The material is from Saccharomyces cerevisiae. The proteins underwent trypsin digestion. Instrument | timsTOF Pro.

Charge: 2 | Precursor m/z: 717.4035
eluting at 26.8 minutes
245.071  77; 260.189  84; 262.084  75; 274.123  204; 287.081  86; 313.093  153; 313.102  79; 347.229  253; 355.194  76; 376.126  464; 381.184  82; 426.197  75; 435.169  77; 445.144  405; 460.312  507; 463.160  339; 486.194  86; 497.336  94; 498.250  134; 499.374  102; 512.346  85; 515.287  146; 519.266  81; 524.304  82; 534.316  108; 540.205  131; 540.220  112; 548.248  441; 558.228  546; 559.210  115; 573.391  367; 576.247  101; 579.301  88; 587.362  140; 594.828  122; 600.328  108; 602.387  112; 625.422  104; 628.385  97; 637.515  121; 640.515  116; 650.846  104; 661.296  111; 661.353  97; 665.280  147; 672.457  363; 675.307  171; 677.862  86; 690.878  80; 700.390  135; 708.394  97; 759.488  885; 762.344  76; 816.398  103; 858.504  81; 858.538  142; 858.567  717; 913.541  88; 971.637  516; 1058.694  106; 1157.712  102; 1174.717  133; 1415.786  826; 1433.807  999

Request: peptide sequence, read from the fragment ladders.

Neutral mass 1432.792 Da (precursor m/z 717.4035, 2+).

y ladder, read from the C-terminal end, beginning with water plus a proton (19.018):
y(n) 347.229: +328.211 = a gap, left open
y(n) 460.312: +113.083 = L/I
y(n) 573.391: +113.079 = L/I
y(n) 672.457: +99.066 = V
y(n) 759.488: +87.031 = S
y(n) 858.567: +99.079 = V
y(n) 971.637: +113.070 = L/I
Between the last y ion and the whole peptide (MH+): 462.16 = a gap, left open

b series, read from the N-terminus, beginning at a proton (1.007):
b2 262.084: +261.077 = possibly C(+57.02) + T, or M(+15.99) + N
b3 376.126: +114.042 = N
b4 463.160: +87.034 = S
b5 576.247: +113.087 = L/I
b6 675.307: +99.060 = V
b7 762.344: +87.037 = S

These singly charged ions give only part of the sequence: <261.077>NSLVSVLL<328.211>. I and L are not distinguished.

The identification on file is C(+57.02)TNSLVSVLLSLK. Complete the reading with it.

Gap 261.077 -> C(+57.02)T (261.078)
Gap 328.211 -> SLK (328.211)
Calculated mass 1432.796 Da; observed 1432.792 Da.

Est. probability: 0.99
Fragment assignments: 262.084 -> b(2) | 347.229 -> y(3) | 376.126 -> b(3) | 445.144 -> b(4)-H2O | 460.312 -> y(4) | 463.160 -> b(4) | 548.248 -> a(5) | 558.228 -> b(5)-H2O | 559.210 -> b(5)-NH3 | 573.391 -> y(5) | 576.247 -> b(5) | 628.385 -> y(12)-H2O++ | 672.457 -> y(6) | 675.307 -> b(6) | 708.394 -> precursor-H2O++ | 759.488 -> y(7) | 762.344 -> b(7) | 858.567 -> y(8) | 971.637 -> y(9) | 1058.694 -> y(10) | 1433.807 -> precursor